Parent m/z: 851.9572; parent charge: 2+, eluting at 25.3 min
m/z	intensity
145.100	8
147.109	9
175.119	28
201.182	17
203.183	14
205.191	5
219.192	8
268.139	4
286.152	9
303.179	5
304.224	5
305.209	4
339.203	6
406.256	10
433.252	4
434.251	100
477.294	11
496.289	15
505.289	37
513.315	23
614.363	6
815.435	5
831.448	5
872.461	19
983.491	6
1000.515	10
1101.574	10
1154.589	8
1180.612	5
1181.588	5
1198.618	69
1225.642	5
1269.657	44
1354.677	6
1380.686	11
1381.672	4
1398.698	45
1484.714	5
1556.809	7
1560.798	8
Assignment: (itraq8)-EAPTQGSNTPLQR (99%)
PTMs: an iTRAQ 8-plex tag on the N-terminus
Chemical formula: C64[13C]7H119N22[15N]O25
Theoretical neutral mass: 1701.8953 Da
Share of listed intensity explained: 71%
Backbone bonds with an ion: 10 of 12
Annotation: 175.12 y1, 286.15 y2-NH3, 303.18 y2, 339.20 int PLQ, 406.26 a1, 434.25 b1, 477.29 a2, 496.29 y4-NH3, 505.29 b2, 513.32 y4, 614.36 y5, 815.44 y7, 831.45 b5, 872.46 y8, 983.49 y9-NH3, 1000.52 y9, 1101.57 y10, 1180.61 y11-H2O, 1181.59 y11-NH3, 1198.62 y11, 1269.66 y12

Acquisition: Sample origin: Capra hircus. The protease here was trypsin. Analysis was carried out on Q Exactive HF.